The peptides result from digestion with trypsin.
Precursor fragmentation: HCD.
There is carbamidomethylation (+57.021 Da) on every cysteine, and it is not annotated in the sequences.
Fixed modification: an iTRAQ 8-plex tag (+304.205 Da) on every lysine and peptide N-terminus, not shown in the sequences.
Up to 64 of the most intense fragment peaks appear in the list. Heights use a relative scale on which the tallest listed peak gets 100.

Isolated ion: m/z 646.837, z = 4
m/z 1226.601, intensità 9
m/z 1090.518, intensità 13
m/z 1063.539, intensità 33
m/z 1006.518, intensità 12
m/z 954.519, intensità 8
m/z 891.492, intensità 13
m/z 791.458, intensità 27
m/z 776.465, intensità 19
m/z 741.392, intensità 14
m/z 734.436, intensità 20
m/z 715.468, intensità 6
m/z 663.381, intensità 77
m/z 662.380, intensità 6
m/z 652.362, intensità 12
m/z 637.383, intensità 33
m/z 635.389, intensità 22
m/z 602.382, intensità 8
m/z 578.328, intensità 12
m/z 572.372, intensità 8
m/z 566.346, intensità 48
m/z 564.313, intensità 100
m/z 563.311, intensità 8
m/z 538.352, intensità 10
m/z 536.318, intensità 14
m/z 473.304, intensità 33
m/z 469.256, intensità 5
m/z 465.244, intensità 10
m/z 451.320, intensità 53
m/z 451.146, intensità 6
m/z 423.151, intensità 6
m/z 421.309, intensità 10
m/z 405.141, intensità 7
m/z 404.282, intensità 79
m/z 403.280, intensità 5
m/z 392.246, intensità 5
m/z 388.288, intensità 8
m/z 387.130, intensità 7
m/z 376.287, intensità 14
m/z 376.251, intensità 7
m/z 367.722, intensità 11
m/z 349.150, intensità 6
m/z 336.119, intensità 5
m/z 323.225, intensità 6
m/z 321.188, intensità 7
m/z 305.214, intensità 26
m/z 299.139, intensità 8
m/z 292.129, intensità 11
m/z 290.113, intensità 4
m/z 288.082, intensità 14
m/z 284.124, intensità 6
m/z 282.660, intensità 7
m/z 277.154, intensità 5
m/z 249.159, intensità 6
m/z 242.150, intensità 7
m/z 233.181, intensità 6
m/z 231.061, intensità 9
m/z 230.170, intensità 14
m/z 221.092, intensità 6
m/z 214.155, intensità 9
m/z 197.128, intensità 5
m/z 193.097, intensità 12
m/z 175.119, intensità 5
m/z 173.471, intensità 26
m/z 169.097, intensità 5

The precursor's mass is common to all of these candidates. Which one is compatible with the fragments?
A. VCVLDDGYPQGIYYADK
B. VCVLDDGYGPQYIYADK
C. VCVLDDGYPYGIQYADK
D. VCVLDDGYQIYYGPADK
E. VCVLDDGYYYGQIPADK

Candidate D. Matched fragment ions of the b and y series: 11 for A, 11 for B, 11 for C, 15 for D and 13 for E.

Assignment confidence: near certain, 99%
Matched peaks:
  564.31 b2
  404.28 b1
  663.38 b3
  451.32 y1
  566.35 y2
  637.38 y3
  1063.54 b7
  791.46 y5
  305.21 cleaved tag
  635.39 a3
  734.44 y4
  776.47 b4
  376.29 a1
  536.32 a2
  288.08 internal DDG
  891.49 b5
  193.10 internal GY-CO
  1006.52 b6
  367.72 y4++
  292.13 internal YQ
  231.06 internal DD
  214.16 internal QI-CO
  1226.60 b8
  954.52 y6
  242.15 internal QI
  249.16 internal IY-CO
  221.09 internal GY
  451.15 internal DDGY
  349.15 internal GYQ
  284.12 internal PAD
  469.26 y6-NH3++
  336.12 internal DGY
  169.10 internal PA
  277.15 internal IY